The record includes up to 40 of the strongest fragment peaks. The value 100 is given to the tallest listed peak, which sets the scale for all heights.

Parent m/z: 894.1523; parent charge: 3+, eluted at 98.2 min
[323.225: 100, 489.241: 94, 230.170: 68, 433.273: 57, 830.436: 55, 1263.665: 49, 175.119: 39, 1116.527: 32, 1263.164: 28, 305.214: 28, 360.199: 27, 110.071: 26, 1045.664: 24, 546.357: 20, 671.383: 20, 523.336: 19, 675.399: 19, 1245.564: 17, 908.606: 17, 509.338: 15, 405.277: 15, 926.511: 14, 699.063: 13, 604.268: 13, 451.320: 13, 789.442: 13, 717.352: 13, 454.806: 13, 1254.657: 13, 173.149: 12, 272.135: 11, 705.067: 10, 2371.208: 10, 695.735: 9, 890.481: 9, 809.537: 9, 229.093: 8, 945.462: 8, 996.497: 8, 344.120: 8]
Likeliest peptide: [TMTpro]-QIENTLK[TMTpro]EGNDILDEANR
Conf.: 0.99
Mods: a TMTpro tag on the N-terminus and a TMTpro tag on K7
Elemental formula: C101[13C]14H192N28[15N]4O40
Monoisotopic mass: 2679.4325 Da
Mass error: +1.0 ppm
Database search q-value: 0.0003
Protein match: Laminin subunit alpha-2 (LAMA2, P24043)
Position in protein: 1827-1844
Organism: Homo sapiens
Residues the ladder does not order: T5-K7, G9-N10, A16-N17
Marked peaks: y1 = 175.119, y3 = 360.199, y4 = 489.241, y5 = 604.268, y6 = 717.352, y7 = 830.436, y8 = 945.462, y10 = 1116.527, y11 = 1245.564, b1 = 433.273, b2 = 546.357, b3 = 675.399, b4 = 789.442, y2-NH3 = 272.135, a1 = 405.277, tag ion = 305.214

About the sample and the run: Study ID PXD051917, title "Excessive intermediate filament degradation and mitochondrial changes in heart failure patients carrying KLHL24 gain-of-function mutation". The analysed material came from Homo sapiens. Digested with trypsin. Instrument: Orbitrap Exploris 480, HCD.